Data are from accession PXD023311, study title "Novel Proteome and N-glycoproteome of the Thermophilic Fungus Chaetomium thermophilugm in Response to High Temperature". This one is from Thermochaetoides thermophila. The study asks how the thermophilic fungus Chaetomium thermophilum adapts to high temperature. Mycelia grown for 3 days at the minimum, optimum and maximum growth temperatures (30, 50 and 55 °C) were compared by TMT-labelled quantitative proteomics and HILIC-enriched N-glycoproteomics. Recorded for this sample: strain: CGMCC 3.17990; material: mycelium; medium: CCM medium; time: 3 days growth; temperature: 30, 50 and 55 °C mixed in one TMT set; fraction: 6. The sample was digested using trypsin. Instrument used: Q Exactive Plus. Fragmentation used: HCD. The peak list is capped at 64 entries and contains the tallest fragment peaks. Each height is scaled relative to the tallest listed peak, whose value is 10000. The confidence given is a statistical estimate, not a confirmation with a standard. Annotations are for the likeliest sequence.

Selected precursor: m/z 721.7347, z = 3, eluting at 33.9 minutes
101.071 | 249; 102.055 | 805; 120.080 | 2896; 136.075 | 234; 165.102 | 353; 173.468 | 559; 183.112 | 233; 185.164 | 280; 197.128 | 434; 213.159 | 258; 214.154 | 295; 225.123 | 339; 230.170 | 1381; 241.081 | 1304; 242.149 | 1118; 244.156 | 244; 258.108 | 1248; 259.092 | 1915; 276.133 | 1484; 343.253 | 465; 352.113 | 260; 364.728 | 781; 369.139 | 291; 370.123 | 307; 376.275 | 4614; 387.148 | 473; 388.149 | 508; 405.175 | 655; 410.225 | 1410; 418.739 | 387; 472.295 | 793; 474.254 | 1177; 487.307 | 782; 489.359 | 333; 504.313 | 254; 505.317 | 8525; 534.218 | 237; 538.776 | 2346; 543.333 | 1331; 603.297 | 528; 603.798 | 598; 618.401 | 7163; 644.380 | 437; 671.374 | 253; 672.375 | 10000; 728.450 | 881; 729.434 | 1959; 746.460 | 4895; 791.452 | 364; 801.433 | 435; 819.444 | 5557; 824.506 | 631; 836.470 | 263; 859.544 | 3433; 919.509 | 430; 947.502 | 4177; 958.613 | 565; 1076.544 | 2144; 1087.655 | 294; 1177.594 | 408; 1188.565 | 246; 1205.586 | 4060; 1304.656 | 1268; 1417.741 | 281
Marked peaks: 101.071 Imm-Q, 102.055 Imm-E, 120.080 Imm-F, 185.164 internal-VL-CO, 213.159 internal-VL, 214.154 internal-LQ-CO, 230.170 cleaved tag, 241.081 internal-EE-H2O, 242.149 internal-LQ, 244.156 y2-H2O++, 258.108 internal-QE, 259.092 internal-EE, 276.133 internal-FQ, 343.253 b1, 364.728 y4-H2O++, 369.139 internal-QEE-H2O, 376.275 y1, 387.148 internal-QEE, 405.175 internal-EFQ, 472.295 b2, 487.307 y2-H2O, 505.317 y2, 534.218 internal-EFQE, 543.333 b3, 618.401 y3, 644.380 a4, 672.375 b4, 728.450 y4-H2O, 729.434 y4-NH3, 746.460 y4, 791.452 a5, 801.433 b5-H2O, 819.444 b5, 859.544 y5, 919.509 a6, 947.502 b6, 958.613 y6, 1076.544 b7, 1087.655 y7, 1177.594 a8, 1188.565 b8-NH3, 1205.586 b8, 1304.656 b9, 1417.741 b10
Possible peptides:
#1 (tmt)-LEAEFQEEVLQLEK(tmt): confident
Mods: a TMT 6/10/11-plex tag on the N-terminus and a TMT 6/10/11-plex tag on K14; Molecular formula: C92[13C]8H161N19[15N]2O31; Precursor mass error: -2.5 ppm; Explained intensity: 88%; Bond coverage: 13 of 13; Source protein: Putative nucleosome assembly protein (CTHT_0028090, G0S7G8); Protein positions: 103-116; Taxon: Chaetomium thermophilum; Observed mass: 2162.182 Da; Order taken from the database: none